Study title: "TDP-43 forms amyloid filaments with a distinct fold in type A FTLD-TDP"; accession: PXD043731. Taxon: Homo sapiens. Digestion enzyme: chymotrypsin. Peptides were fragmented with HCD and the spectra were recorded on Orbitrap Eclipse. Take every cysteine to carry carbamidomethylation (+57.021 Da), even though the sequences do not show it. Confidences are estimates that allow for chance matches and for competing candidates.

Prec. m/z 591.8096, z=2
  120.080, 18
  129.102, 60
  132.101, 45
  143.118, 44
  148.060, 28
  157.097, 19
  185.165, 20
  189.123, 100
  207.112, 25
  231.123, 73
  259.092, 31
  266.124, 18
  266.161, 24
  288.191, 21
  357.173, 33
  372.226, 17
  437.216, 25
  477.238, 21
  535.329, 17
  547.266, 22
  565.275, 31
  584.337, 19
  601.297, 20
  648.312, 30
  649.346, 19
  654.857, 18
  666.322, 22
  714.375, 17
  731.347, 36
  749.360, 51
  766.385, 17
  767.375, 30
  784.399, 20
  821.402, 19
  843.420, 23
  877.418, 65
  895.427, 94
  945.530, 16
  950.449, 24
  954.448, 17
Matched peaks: 132.101 -> y1; 189.123 -> y2; 288.191 -> y3; 437.216 -> b4; 565.275 -> b5; 666.322 -> b6; 767.375 -> b7; 895.427 -> b8; 547.266 -> b5-H2O; 648.312 -> b6-H2O; 749.360 -> b7-H2O; 877.418 -> b8-H2O; 129.102 -> internal VG-CO; 157.097 -> internal VG; 266.124 -> internal HQ
What it could be:
  EAVHQTTQVGL (secure, 99%)
Modifications: none; Elemental formula: C50H83N15O18; Theoretical neutral mass: 1181.6041 Da; Precursor error: +0.5 ppm; Explained intensity: 51%; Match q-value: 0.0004; Protein match: Succinate--CoA ligase [ADP/GDP-forming] subunit alpha, mitochondrial (SUCLG1, P53597); Species: Homo sapiens; Observed mass: 1181.605 Da; Stretches of unproven order: E1-H4